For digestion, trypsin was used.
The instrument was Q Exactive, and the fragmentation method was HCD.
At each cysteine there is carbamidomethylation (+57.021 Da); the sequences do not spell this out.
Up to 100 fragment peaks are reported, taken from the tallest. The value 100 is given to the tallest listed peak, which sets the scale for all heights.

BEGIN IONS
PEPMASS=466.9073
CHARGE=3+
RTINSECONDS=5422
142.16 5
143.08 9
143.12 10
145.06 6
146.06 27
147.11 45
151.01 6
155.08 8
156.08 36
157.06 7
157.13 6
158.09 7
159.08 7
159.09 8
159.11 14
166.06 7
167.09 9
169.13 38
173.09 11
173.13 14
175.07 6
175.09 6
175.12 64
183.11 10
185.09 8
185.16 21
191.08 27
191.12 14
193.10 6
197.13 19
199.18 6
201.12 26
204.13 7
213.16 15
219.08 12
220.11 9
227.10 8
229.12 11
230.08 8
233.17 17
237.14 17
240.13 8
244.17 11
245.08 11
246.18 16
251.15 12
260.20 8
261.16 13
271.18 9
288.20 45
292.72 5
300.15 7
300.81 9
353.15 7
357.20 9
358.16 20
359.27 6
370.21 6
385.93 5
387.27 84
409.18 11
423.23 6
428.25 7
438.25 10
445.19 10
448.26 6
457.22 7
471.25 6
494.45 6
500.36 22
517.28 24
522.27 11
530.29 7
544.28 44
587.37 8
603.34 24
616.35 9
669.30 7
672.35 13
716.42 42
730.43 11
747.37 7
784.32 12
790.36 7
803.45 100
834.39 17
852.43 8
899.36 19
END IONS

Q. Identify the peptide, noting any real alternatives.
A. DGVHLM(ox)DDIVIR (0.99)

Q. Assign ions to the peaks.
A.
175.12: y1+ +R
288.20: y2+ +I
387.27: y3+ +V
500.36: y4+ +I
409.18: b4+
522.27: b5+ +L
669.30: b6+ +M(ox)
784.32: b7+ +D
899.36: b8+ +D
158.09: y1-NH3+
271.18: y2-NH3+
145.06: a2+

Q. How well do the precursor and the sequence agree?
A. With a calculated m/z of 466.9064, the error comes to +2.0 ppm.

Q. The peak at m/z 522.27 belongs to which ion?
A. m/z: 522.27 | Ion: b5+ | Description: the first 5 residues (DGVHL), charge 1+

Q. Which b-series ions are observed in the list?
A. b4, b5, b6, b7 and b8.

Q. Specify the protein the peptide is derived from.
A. 1,5-anhydro-D-fructose reductase (Akr1e2, Q5U1Y4), residues 209 to 220; number of other genes with the same peptide: 1.